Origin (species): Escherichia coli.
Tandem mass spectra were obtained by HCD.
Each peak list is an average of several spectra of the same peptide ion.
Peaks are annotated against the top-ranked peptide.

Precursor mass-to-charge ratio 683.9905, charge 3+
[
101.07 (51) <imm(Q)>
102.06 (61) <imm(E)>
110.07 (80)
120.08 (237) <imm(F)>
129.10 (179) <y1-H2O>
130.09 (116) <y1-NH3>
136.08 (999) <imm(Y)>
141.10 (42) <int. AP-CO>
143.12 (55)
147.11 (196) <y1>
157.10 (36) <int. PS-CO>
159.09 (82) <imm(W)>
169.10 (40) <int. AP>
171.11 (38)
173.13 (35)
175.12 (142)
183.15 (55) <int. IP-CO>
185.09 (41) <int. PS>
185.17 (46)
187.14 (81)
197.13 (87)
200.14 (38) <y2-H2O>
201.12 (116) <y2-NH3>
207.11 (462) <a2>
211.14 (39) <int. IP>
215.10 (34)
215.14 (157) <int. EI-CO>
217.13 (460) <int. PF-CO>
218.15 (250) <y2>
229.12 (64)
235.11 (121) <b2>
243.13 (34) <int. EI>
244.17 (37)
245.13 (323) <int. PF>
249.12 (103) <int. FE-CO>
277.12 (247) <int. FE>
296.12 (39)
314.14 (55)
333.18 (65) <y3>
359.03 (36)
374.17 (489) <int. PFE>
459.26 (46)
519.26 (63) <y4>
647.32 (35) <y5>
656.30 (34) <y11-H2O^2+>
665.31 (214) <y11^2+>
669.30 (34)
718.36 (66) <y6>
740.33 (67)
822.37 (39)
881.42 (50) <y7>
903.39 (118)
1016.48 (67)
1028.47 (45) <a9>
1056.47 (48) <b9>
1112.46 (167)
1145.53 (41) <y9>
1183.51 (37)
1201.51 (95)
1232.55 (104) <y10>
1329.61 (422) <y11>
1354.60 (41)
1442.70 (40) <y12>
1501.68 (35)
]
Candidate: YAPFEIPSEIYAQWDAK + a sodium ion in place of a proton (+21.982 Da) (site open)
Reliability: 0.99